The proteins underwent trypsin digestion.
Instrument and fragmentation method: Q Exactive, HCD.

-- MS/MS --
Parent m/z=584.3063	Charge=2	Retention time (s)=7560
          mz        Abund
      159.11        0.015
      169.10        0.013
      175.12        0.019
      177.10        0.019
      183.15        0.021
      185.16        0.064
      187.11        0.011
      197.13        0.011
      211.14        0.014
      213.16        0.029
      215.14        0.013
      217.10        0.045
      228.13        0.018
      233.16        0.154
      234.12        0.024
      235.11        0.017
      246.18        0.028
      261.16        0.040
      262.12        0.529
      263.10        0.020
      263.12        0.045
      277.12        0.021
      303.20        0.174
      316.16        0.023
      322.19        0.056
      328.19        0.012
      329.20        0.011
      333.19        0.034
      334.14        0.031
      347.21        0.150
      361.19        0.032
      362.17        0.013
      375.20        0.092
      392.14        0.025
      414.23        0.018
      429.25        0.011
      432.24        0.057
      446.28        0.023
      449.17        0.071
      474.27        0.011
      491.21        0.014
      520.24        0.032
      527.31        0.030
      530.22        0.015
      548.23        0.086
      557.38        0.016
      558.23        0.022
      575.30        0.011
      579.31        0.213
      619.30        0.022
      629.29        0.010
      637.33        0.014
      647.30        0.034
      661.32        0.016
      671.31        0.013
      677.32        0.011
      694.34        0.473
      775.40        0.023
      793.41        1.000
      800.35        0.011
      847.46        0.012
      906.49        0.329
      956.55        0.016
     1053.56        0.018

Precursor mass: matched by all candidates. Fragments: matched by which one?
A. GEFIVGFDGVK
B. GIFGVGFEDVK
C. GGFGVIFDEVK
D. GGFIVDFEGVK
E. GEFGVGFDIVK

D fits best. Per candidate, the matched b and y ions number 3 for A, 6 for B, 5 for C, 11 for D and 2 for E.

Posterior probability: 0.99
Matched peaks: 246.18 is y2, 303.20 is y3, 432.24 is y4, 579.31 is y5, 694.34 is y6, 793.41 is y7, 906.49 is y8, 1053.56 is y9, 262.12 is b3, 375.20 is b4, 474.27 is b5, 414.23 is y4-H2O, 677.32 is y6-NH3, 775.40 is y7-H2O, 234.12 is a3, 347.21 is a4, 446.28 is a5, 575.30 is p-H2O²⁺, 185.16 is internal IV-CO, 213.16 is internal IV, 233.16 is internal FI-CO, 235.11 is internal DF-CO, 261.16 is internal FI, 263.10 is internal DF, 277.12 is internal FE, 328.19 is internal IVD, 334.14 is internal FEG, 362.17 is internal VDF, 392.14 is internal DFE, 449.17 is internal DFEG, 491.21 is internal VDFE